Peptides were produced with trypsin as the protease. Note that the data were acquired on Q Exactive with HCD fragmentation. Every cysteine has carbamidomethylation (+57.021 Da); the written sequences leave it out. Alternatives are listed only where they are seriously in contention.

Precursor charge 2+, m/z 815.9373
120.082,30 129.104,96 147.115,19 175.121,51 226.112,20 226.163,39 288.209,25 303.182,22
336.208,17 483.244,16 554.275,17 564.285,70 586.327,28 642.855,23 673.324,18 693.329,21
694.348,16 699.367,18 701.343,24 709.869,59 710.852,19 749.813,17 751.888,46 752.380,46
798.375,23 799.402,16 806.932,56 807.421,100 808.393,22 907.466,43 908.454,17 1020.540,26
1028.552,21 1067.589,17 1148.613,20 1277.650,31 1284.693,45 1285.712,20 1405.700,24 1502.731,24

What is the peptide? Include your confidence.
- KPQEQLTLEPYER (0.99)

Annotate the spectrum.
y(1) 175.12, y(4) 564.29, y(5) 693.33, y(7) 907.47, y(8) 1020.54, y(9) 1148.61, y(10) 1277.65, y(11) 1405.70, y(12)²⁺ 751.89, b(9) 1067.59, y(11)-H2O²⁺ 694.35, b(3)-H2O 336.21, parent-H2O²⁺ 806.93, parent-NH3²⁺ 807.42

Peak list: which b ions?
b9.